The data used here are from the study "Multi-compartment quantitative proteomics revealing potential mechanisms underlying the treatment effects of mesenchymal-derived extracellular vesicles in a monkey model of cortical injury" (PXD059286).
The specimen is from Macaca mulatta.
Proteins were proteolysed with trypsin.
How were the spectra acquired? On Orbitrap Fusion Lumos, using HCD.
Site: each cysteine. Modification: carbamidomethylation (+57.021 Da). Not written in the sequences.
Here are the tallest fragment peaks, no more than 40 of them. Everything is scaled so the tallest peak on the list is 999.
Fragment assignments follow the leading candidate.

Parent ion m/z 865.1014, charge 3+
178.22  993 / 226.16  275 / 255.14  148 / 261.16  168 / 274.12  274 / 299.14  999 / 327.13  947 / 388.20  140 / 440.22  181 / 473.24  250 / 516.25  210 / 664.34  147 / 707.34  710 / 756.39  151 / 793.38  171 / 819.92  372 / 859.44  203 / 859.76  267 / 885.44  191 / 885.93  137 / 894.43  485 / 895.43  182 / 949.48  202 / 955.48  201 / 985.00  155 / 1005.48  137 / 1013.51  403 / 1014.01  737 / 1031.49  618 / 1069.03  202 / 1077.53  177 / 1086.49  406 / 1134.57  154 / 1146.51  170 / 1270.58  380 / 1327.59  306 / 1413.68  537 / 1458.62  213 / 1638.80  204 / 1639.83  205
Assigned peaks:
ion	m/z
internal-PK	226.16
y2-NH3	255.14
a2	299.14
b2	327.13
internal-GAKM	388.20
b3	440.22
y9++	516.25
y6	664.34
y13++	707.34
y21+++	756.39
y7	793.38
y15++	819.92
parent-NH3+++	859.44
y16++	885.44
y8	894.43
y17++	949.48
b8	955.48
y18++	985.00
y19++	1013.51
y19++ isotope	1014.01
y9	1031.49
y20-NH3++	1069.03
y20++	1077.53
y10	1146.51
y13	1413.68
y15	1638.80
Likeliest peptide: YYLQGAKMPKPGLDHTEASFSPR - 99%
Molecular formula: C117H177N31O34S; Calculated mass: 2592.2795 Da; Matched intensity: 69%; Backbone bonds with an ion: 13 of 22; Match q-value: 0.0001; Residues whose order the peaks leave open: P9-K10, P11-L13, A18-R23